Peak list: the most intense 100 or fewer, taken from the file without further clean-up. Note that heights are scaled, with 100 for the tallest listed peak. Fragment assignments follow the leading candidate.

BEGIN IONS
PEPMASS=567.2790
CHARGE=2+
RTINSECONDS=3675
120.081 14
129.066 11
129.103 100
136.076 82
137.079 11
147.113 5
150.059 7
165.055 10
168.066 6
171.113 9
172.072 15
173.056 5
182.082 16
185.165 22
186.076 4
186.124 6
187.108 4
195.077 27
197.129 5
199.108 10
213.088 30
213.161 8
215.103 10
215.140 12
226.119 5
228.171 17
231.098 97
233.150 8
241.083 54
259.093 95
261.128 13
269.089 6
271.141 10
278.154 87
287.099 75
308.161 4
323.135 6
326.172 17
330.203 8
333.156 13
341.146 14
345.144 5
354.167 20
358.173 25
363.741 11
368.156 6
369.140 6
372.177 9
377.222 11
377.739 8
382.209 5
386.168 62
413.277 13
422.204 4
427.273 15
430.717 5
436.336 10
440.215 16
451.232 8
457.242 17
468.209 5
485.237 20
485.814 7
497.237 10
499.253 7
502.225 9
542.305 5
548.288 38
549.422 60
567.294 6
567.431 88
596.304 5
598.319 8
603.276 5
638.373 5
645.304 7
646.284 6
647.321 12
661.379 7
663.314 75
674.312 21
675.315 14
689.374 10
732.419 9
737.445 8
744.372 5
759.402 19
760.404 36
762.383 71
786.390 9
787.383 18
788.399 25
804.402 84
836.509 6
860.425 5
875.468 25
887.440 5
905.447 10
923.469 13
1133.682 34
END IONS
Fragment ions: 150.059 (y1 +M), 278.154 (y2 +K), 377.222 (y3 +V), 548.288 (y5 +GN), 663.314 (y6 +D), 762.383 (y7 +V), 875.468 (y8 +I), 259.093 (b2 +EE), 372.177 (b3 +I), 261.128 (y2-NH3), 645.304 (y6-H2O), 646.284 (y6-NH3), 744.372 (y7-H2O), 241.083 (b2-H2O), 354.167 (b3-H2O), 231.098 (a2), 271.141 (GNV internal), 287.099 (DGN internal), 386.168 (VDGN internal)
Proposed peptide: EEIVDGNVKM
Confidence: 99%
Elemental formula: C47H80N12O18S | Monoisotopic mass: 1132.5434 Da | Explained intensity: 38% | Bond coverage: 7 of 9 | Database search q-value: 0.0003 | Neutral mass: 1132.543 Da | Residues the ladder does not order: G6-N7
Probably co-isolated: RQKEFDPTI (2+, m/z 567.30): 233.150 (y2), 330.203 (y3), 542.305 (b4), 689.374 (b5), 804.402 (b6)

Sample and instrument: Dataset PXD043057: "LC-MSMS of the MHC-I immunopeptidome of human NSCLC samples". Taxon: Homo sapiens. Sample conditions: material: lung tumor tissue; clinical group: non-small cell lung carcinoma; extract: MHC class I immunoprecipitation (W6/32), eluted peptides. Measurement was carried out with no protease digestion. The measurements were made on orbitrap.